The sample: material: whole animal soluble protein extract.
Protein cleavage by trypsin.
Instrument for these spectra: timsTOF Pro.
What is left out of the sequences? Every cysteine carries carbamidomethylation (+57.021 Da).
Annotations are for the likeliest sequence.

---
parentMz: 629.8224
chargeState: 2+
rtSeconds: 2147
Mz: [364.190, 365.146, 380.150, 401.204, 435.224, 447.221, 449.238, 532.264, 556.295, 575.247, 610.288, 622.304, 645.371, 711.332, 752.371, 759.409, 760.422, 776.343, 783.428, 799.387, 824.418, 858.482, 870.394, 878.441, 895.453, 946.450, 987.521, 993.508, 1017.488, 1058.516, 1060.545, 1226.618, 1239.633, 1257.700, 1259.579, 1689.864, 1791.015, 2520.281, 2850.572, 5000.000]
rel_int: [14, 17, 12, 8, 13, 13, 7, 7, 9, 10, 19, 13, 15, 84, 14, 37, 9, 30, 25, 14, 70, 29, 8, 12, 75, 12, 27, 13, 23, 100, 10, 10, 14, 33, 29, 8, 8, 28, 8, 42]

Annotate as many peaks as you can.
364.190 (b3); 435.224 (b4); 447.221 (y4); 449.238 (int(YAIT)); 610.288 (y5); 711.332 (y6); 824.418 (y7); 895.453 (y8); 1058.516 (y9)

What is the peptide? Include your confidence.
TVYAITYDANK (99%)

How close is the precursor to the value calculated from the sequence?
The calculated m/z equals 629.8193; accordingly, the error equals +4.9 ppm.

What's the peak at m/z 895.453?
m/z 895.453: y8, the last 8 residues (AITYDANK), charge 1+.

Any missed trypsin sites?
No site was missed.